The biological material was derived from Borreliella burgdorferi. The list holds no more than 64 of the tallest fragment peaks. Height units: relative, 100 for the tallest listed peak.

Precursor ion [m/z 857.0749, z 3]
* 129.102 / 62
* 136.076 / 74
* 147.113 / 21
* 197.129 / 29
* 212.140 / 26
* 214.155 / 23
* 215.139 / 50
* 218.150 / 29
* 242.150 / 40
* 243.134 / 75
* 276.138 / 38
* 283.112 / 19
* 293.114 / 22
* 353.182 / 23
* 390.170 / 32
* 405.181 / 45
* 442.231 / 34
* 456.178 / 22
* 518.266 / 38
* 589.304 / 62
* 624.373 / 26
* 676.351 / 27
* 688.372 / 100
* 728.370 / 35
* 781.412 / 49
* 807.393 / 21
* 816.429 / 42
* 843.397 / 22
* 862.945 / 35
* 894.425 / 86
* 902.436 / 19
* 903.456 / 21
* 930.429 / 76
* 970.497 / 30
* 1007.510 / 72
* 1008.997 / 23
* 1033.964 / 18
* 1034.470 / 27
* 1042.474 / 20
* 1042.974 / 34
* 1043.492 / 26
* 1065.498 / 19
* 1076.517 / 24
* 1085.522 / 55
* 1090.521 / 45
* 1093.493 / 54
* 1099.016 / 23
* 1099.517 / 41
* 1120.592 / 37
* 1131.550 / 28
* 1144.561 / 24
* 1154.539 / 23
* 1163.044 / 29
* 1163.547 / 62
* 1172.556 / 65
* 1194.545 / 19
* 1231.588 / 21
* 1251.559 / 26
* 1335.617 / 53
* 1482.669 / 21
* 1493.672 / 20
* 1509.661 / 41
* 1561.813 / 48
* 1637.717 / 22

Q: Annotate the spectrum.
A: 147.113 -> y1 +K | 218.150 -> y2 +A | 676.351 -> y6 | 807.393 -> y7 +M | 894.425 -> y8 +S | 1007.510 -> y9 +I | 1120.592 -> y10 +I | 1561.813 -> y14 | 781.412 -> y14(2+) | 862.945 -> y15(2+) +Y | 1008.997 -> y17(2+) +YE | 1090.521 -> y18(2+) +Y | 243.134 -> b2 +IE | 390.170 -> b3 +M(+15.99) | 129.102 -> y1-18 | 215.139 -> a2 | 442.231 -> int PTDK | 456.178 -> int YYE | 136.076 -> immonium Y

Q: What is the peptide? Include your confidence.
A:
#1 IEM(+15.99)YYEYPTDKIISMSEEIAK (prob. 0.99)

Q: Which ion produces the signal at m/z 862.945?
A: m/z: 862.945 | Ion: y15(2+) | Description: the last 15 residues (YPTDKIISMSEEIAK), charge 2+

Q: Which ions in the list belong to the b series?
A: b2 and b3.